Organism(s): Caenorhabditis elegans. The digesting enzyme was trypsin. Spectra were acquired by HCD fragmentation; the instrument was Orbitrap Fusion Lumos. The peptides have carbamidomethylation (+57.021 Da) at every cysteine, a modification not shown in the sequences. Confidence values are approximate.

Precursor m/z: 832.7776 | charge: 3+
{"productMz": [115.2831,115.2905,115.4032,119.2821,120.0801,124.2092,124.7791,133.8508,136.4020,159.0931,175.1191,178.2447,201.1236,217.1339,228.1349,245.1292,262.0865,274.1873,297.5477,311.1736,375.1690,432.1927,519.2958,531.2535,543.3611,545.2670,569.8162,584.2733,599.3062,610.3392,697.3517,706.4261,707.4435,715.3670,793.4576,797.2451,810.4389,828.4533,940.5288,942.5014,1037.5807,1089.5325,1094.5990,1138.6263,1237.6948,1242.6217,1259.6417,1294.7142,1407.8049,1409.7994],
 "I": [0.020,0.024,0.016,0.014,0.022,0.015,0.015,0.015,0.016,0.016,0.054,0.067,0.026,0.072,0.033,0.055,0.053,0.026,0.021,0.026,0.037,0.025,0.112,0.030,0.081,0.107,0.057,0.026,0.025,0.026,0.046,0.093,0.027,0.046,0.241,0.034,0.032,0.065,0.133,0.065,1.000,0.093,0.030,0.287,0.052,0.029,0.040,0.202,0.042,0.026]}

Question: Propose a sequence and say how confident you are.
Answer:
1) VGASESALLNM(ox)LGVTPFSYGLVVR: 99%

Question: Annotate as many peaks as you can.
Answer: imm(F) at 120.0801 | y1 at 175.1191 | internal VT at 201.1236 | internal PF-CO at 217.1339 | b3 at 228.1349 | internal PF at 245.1292 | internal NM(ox) at 262.0865 | y2 at 274.1873 | internal LNM(ox) at 375.1690 | internal NM(ox)LG at 432.1927 | y9(2+) at 519.2958 | y5 at 543.3611 | y10(2+) at 569.8162 | b7-H2O at 584.2733 | y11-H2O(2+) at 610.3392 | b8-H2O at 697.3517 | y6 at 706.4261 | b8 at 715.3670 | y7 at 793.4576 | b9-H2O at 810.4389 | b9 at 828.4533 | y8 at 940.5288 | b10 at 942.5014 | y9 at 1037.5807 | b11 at 1089.5325 | y10 at 1138.6263 | y11 at 1237.6948 | b13-NH3 at 1242.6217 | b13 at 1259.6417 | y12 at 1294.7142 | y13 at 1407.8049

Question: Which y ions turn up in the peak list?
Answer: y1, y2, y5, y6, y7, y8, y9, y10, y11, y12 and y13.

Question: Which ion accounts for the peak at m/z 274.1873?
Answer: m/z 274.1873 = y2; the last 2 residues (VR), charge 1+.

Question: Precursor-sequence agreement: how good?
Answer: Computed m/z 832.7771, giving +0.6 ppm error.

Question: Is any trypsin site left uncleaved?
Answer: No site was missed.